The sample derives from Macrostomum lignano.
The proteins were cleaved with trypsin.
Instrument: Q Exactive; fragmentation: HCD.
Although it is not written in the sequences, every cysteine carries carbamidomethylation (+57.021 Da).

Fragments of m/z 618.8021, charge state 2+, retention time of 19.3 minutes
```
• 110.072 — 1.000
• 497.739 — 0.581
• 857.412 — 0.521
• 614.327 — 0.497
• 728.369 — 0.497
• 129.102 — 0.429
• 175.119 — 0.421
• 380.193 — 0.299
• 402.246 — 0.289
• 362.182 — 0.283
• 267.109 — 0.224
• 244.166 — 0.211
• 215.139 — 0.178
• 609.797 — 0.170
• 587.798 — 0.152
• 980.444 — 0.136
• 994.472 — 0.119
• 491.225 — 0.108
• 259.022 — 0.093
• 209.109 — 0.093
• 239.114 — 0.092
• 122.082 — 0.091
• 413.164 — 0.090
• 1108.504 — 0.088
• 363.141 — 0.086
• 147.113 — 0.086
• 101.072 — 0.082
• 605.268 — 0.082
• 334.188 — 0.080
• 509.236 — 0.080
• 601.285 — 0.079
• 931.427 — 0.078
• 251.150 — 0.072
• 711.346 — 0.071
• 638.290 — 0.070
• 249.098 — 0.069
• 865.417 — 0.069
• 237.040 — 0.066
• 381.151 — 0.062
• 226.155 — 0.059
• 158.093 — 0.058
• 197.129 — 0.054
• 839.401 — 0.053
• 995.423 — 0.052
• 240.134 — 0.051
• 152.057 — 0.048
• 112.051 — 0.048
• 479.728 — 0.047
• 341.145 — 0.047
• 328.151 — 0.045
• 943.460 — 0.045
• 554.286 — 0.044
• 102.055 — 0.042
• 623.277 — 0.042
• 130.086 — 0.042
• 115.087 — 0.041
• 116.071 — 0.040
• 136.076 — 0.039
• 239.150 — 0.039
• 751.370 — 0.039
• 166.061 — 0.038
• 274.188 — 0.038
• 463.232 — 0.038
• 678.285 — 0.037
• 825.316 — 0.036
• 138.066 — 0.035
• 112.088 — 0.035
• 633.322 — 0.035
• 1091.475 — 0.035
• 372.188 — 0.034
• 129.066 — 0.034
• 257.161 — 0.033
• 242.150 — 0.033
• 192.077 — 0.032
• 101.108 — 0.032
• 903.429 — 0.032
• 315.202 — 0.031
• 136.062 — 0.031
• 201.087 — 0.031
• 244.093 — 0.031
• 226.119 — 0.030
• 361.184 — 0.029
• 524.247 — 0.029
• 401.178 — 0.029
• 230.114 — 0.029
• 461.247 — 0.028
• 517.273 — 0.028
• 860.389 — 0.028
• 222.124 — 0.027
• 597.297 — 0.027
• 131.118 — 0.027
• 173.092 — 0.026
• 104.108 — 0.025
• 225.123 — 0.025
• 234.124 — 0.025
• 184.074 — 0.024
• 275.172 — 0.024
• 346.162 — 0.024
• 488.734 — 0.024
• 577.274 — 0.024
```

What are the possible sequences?
ELHENPDQVR
Estimated confidence: very strong

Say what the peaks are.
m/z 110.072: immonium H
m/z 497.739: y(8)^2+
m/z 857.412: y(7)
m/z 614.327: y(5)
m/z 728.369: y(6)
m/z 175.119: y(1)
m/z 380.193: b(3)
m/z 402.246: y(3)
m/z 362.182: b(3)-H2O
m/z 267.109: HE internal
m/z 215.139: a(2)
m/z 609.797: prec-H2O^2+
m/z 994.472: y(8)
m/z 491.225: b(4)-H2O
m/z 239.114: HE-CO internal
m/z 363.141: HEN-H2O internal
m/z 101.072: immonium Q
m/z 605.268: b(5)-H2O
m/z 509.236: b(4)
m/z 251.150: LH internal
m/z 711.346: y(6)-NH3
m/z 249.098: HE-H2O internal
m/z 381.151: HEN internal
m/z 158.093: y(1)-NH3
m/z 839.401: y(7)-H2O
m/z 341.145: ENP internal
m/z 554.286: y(9)^2+
m/z 102.055: a(1)
m/z 623.277: b(5)
m/z 274.188: y(2)
m/z 112.088: immonium R-NH3
m/z 257.161: y(2)-NH3
m/z 244.093: EN internal
m/z 517.273: y(4)
m/z 597.297: y(5)-NH3
m/z 225.123: b(2)-H2O
m/z 488.734: y(8)-H2O^2+

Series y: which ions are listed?
y1, y2, y3, y4, y5, y6, y7, y8 and y9.

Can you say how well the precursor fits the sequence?
The m/z should be 618.8020 in theory, so the error is +0.1 ppm.